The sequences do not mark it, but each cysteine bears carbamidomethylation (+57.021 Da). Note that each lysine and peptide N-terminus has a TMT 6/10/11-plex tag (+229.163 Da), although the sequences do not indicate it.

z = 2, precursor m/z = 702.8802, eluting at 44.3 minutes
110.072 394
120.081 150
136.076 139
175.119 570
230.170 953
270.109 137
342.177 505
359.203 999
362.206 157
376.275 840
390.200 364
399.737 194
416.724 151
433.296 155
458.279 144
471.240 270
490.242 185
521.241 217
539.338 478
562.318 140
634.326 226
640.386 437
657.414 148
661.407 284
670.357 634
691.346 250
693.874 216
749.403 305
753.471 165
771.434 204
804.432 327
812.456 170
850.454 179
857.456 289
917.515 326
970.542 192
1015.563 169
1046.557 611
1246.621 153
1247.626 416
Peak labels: 359.203 y3; 230.170 intact tag; 1046.557 b7; 175.119 y1; 342.177 y3-17; 390.200 b1; 804.432 b5; 917.515 b6; 691.346 b4; 634.326 b3; 521.241 b2; 693.874 parent-18^2+; 771.434 y7; 1015.563 y9; 362.206 a1
Peptide: CMLGLLEPSR - 99%
Modified residues: only the fixed ones
Molecular formula: C57[13C]4H106N15[15N]O17S2
Error: -0.7 ppm
Backbone bonds with an ion: 8 of 9
Species: Oceanidesulfovibrio marinus
Probable second peptide in the scan: YADGLTM(ox)ADTAITYK (3+, m/z 703.37): 376.275 y1; 539.338 y2; 640.386 y3; 749.403 b5; 753.471 y4; 850.454 b6

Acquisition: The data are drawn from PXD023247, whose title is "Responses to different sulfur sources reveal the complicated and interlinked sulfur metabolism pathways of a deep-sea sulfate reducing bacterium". Sample organism: Oceanidesulfovibrio marinus. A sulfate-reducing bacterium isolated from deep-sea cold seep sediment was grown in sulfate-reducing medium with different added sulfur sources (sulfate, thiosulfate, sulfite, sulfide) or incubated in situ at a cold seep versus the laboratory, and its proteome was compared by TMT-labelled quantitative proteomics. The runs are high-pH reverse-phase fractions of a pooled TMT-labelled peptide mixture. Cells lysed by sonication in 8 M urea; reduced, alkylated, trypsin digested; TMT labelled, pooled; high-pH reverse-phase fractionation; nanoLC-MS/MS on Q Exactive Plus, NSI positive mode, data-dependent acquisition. The sample: run type: fraction series; strain: CS1; material: cells. Peptides were generated by digestion with trypsin. Fragmentation was carried out by HCD, with Q Exactive Plus as the instrument.